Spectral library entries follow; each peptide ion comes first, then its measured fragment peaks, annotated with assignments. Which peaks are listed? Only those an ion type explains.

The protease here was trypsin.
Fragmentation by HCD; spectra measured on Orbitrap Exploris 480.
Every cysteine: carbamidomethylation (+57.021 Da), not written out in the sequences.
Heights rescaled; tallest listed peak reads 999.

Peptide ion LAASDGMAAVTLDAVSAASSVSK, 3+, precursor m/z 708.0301
129.102 382 y1-H2O
130.086 161 y1-NH3
147.113 394 y1
157.133 266 a2
185.129 359 b2
234.145 158 y2
330.166 311 int. TLD
507.277 189 y5
578.313 270 y6
649.356 324 y7
717.327 130 b8
736.384 999 y8
788.359 237 b9
835.450 385 y9
887.436 278 b10
906.487 213 y10
970.478 172 b11-H2O
1021.515 388 y11
Estimated confidence: secure, 99%

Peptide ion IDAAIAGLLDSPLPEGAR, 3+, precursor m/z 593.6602
102.055 69 imm E
143.119 56 int. GL-CO
157.097 93 int. SP-CO
157.135 60 int. AI-CO
171.114 52 int. GL
175.120 68 y1
183.149 139 int. PL-CO
185.093 45 int. SP
185.130 53 int. AI
201.123 148 a2
211.144 111 int. PL
229.118 307 b2
242.150 100 int. IAG
256.168 52 int. AAI
258.107 93 int. DAA
265.140 144 y5(2+)
300.155 140 b3
303.178 96 y3
343.200 50 a4
370.212 58 y7(2+)
371.192 252 b4
432.225 51 y4
456.285 43 a5
484.276 80 b5
529.272 999 y5
584.343 51 a7
612.335 229 b7
642.360 107 y6
725.421 144 b8
739.411 606 y7
826.443 282 y8
923.452 78 y9-H2O
941.469 381 y9
1054.556 113 y10
Estimated confidence: secure, 99%

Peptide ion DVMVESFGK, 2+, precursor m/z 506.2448
102.055 98 imm E
104.053 131 imm M
120.081 999 imm F
129.102 182 y1-H2O
130.086 63 y1-NH3
147.113 114 y1
187.108 621 a2
204.135 94 y2
215.103 193 b2
346.142 42 b3
351.204 46 y3
438.232 87 y4
549.266 31 y5-H2O
567.278 156 y5
666.346 224 y6
797.385 359 y7
Estimated confidence: secure, 99%